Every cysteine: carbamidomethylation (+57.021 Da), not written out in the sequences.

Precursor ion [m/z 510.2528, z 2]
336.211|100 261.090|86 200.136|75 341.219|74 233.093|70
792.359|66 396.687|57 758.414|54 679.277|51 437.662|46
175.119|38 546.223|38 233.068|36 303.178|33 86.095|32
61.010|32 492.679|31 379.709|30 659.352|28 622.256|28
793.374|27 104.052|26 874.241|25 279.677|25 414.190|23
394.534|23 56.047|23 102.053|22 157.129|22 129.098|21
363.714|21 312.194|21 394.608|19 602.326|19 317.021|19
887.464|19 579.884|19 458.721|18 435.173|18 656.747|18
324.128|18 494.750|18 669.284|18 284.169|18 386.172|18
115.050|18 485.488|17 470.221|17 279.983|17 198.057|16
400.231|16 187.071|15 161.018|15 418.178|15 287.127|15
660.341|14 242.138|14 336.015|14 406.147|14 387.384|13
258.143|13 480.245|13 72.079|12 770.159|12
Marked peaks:
* 72.079 = imm V
* 86.095 = imm L/I
* 104.052 = imm M
* 175.119 = y1+
* 233.093 = a2+
* 261.090 = b2+
* 303.178 = y2+
* 379.709 = y7++
* 546.223 = b5+
* 602.326 = y5+
* 659.352 = y6+
* 758.414 = y7+
* 887.464 = y8+
Matches:
1. MEVGEGIQR isolated at M+1: high
2. NLIGEASCR: very low
Another sequence also explains some of the peaks.
PTMs: none; Chemical formula: C41H71N13O15S; Theoretical neutral mass: 1017.4913 Da; Explained intensity: 27%; Bonds covered: 7 of 8

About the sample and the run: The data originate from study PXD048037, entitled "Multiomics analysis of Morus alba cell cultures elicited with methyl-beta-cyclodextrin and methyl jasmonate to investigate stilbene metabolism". The sample was taken from Morus alba. Lyophilized cells washed, phenol protein extraction, methanol/ammonium acetate precipitation, trypsin digestion, C18 cleanup; Agilent 1290 UHPLC with AdvanceBio Peptide mapping column, 3-40% ACN gradient, 6550 iFunnel Q-TOF, Auto MS/MS top 20, label-free. Recorded for this sample: material: suspension culture cells; extract: total protein, phenol extraction, tryptic digest. Protease for the digest: trypsin. Fragmentation: CID; instrument: 6550 iFunnel Q-TOF LC/MS.